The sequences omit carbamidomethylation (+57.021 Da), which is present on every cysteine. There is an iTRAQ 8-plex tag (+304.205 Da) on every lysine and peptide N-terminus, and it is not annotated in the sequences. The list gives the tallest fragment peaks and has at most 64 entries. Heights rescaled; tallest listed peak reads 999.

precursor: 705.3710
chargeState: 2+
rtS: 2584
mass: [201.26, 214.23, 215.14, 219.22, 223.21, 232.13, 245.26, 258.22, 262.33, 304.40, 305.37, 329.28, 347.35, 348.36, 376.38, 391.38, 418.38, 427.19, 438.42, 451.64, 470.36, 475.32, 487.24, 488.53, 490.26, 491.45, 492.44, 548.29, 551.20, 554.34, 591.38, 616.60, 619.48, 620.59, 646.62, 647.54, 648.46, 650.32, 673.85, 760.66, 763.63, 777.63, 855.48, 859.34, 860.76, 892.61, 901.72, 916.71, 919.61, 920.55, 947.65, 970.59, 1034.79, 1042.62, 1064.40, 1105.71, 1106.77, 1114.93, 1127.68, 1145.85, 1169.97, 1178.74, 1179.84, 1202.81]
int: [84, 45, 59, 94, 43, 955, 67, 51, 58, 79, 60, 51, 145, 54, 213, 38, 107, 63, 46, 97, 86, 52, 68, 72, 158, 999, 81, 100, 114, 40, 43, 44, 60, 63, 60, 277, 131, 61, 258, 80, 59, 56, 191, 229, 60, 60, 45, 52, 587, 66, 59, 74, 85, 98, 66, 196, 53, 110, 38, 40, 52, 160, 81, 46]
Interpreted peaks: 232.13 y2 +GR, 347.35 y3 +D, 551.20 y5 +GM[Oxidation], 650.32 y6 +V, 763.63 y7 +L, 919.61 y9 +GV, 1034.79 y10 +D, 376.38 b1 +A, 491.45 b2 +D, 548.29 b3 +G, 647.54 b4 +V, 760.66 b5 +L, 916.71 b7 +VG, 1178.74 b9 +M[Oxidation]D, 214.23 y2-H2O, 215.14 y2-NH3, 329.28 y3-H2O, 901.72 y9-H2O, 451.64 y9-H2O 2+, 619.48 a4, 492.44 b2 13C, 648.46 b4 13C, 920.55 y9 13C, 1179.84 b9 13C
Top hit: ADGVLVGM[Oxidation]DGR
Estimated probability: 0.99
Modified residues: oxidation on M8; Molecular formula: C51[13C]7H100N17[15N]O20S; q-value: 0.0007; Observed mass: 1408.727 Da; Residues whose order the peaks leave open: G10-R11

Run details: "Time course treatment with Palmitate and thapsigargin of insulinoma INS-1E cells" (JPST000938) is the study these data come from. The sample derives from Rattus rattus. The sample: material: INS-1E insulinoma cells; strain: INS-1E. Digestion was done with trypsin. Precursors were fragmented using CID; instrument: LTQ Orbitrap Velos. Expect fragment mass errors of up to 0.5 m/z.